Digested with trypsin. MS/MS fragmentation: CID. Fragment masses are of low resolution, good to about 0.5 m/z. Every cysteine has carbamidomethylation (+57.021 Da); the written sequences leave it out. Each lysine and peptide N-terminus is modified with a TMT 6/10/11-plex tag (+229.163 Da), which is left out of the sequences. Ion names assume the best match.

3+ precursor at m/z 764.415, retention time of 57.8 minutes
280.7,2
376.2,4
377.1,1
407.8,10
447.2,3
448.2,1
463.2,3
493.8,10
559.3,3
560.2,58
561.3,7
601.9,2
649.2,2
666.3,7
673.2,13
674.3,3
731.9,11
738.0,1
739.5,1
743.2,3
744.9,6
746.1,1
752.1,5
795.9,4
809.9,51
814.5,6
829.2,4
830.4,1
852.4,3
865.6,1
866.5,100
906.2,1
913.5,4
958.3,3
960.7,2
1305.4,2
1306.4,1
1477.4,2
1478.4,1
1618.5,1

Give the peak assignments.
376.2 -> y1; 463.2 -> y2; 560.2 -> y3; 280.7 -> y3^2; 673.2 -> y4; 829.2 -> y6; 1477.4 -> y12; 814.5 -> b5; 407.8 -> b5^2; 493.8 -> b7^2; 601.9 -> b9^2; 666.3 -> b10^2; 731.9 -> b11^2; 809.9 -> b13^2; 866.5 -> b14^2; 377.1 -> y1 isotope; 561.3 -> y3 isotope; 674.3 -> y4 isotope; 830.4 -> y6 isotope; 1478.4 -> y12 isotope

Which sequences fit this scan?
RVTLDGDSEEMGVIPSK (0.99)